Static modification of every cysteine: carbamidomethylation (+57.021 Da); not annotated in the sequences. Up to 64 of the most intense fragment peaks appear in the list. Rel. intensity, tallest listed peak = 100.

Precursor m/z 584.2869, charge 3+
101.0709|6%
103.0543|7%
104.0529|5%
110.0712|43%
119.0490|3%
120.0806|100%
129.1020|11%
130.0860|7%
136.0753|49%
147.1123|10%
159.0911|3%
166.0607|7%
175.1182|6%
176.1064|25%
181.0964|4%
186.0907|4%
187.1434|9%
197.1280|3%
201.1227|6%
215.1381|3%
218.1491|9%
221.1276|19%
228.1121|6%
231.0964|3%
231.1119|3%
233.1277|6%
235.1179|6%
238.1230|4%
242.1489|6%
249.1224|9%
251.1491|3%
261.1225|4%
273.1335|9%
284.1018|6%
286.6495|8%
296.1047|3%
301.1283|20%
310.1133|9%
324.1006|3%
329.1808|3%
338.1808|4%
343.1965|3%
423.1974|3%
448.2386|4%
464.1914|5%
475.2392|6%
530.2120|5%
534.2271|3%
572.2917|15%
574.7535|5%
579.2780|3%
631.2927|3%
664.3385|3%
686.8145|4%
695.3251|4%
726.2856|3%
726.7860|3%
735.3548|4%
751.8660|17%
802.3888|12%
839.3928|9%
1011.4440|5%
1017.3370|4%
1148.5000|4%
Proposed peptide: FTIQLHGDPYMTEAK (very strong, 99%)
PTMs: none
Monoisotopic mass: 1749.8396 Da
Intensity explained: 69%
Cleavages seen: 11 of 14
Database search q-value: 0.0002
Species: Brugia malayi
Neutral mass: 1749.839 Da
Residues the ladder does not order: G7-D8, P9-Y10, T12-E13
Explained peaks:
Imm-Q	101.0709
Imm-M	104.0529
Imm-H	110.0712
Imm-F	120.0806
y1-H2O	129.1020
y1-NH3	130.0860
Imm-Y	136.0753
y1	147.1123
int(TI-CO)	187.1434
int(TI-H2O)	197.1280
y2-NH3	201.1227
int(TI)	215.1381
y2	218.1491
a2	221.1276
int(TE)	231.0964
b2-H2O	231.1119
int(PY-CO)	233.1277
int(IQ)	242.1489
b2	249.1224
int(LH)	251.1491
int(PY)	261.1225
int(HGD)	310.1133
y3-H2O	329.1808
int(TIQ)	343.1965
int(LHGD)	423.1974
y4	448.2386
y10++	574.7535
y5	579.2780
y11++	631.2927
y12-NH3++	686.8145
y12++	695.3251
y13++	751.8660
y14++	802.3888
y7	839.3928
y9	1011.4440
y10	1148.5000
Another precursor seems to contribute: YHYCYDDYPHYR [z=3] - y1 175.1182, b2 301.1283, y2 338.1808, b3 464.1914, y3 475.2392, y4 572.2917, y5 735.3548, b7 1017.3370

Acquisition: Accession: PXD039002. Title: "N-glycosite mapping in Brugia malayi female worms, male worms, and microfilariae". Sample organism: Brugia malayi. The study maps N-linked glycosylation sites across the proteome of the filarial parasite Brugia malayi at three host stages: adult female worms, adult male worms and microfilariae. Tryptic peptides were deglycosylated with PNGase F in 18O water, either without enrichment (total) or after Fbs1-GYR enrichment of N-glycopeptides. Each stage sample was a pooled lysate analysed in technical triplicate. Conditions of this sample: material: whole worms; time: adult male; treatment: PNGase F deglycosylation in 18O water; extract: total tryptic peptides (no enrichment). Digestion enzyme: trypsin. The peptides were measured on Q Exactive.